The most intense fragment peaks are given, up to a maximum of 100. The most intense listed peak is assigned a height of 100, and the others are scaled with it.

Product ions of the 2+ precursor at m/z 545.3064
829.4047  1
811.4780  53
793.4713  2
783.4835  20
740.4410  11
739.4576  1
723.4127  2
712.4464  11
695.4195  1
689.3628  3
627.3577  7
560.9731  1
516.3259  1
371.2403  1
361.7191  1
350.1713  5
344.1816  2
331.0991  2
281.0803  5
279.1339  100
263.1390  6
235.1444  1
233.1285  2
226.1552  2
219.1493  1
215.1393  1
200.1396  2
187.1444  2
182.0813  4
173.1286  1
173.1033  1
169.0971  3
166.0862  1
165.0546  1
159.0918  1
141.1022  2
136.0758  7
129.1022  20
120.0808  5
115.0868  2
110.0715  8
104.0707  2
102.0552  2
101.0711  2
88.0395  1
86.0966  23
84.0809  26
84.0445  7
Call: TLRQQLAPY
Match confidence: almost certain
Chemical formula: C49H80N14O14
Precursor mass error: +0.4 ppm
Share of listed intensity explained: 72%
Species: Bos taurus
Order not fixed by the main ion series: T1-L2
Fragment matches:
- 84.04: immonium Q-NH3
- 86.10: immonium L/I
- 101.07: immonium Q
- 136.08: immonium Y
- 141.10: int AP-CO
- 169.10: int AP
- 182.08: y1
- 187.14: a2
- 215.14: b2
- 279.13: y2
- 350.17: y3
- 361.72: b6-H2O^2
- 371.24: b3
- 627.36: b5
- 712.45: a6
- 723.41: b6-NH3
- 740.44: b6
- 783.48: a7
- 793.47: b7-H2O
- 811.48: b7

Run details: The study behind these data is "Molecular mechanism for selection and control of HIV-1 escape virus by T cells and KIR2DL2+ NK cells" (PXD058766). Species in the dataset: Homo sapiens and Human immunodeficiency virus 1. The study examines how HLA-C*12:02-restricted CD8+ T cells select an HIV-1 Pol escape mutant (PolV472A) and how KIR2DL2+ NK cells recognise cells infected with it. HLA class I immunopeptidomes were profiled from CD4.221-C*12:02 cells infected with wild-type NL4-3 or the PolV472A mutant virus, each sample split into odd and even HPLC fraction pools. Conditions of this sample: strain: CD4.221-C*12:02; material: B lymphoblastoid cells; treatment: HIV-1 NL4-3 PolV472A infection; genotype: virus Pol V472A mutant; time: 3 days post infection; extract: HLA class I peptides (W6/32 immunoprecipitation); fraction: even fraction pool. No protease step here; the peptides were measured undigested. Acquisition was done on Q Exactive HF.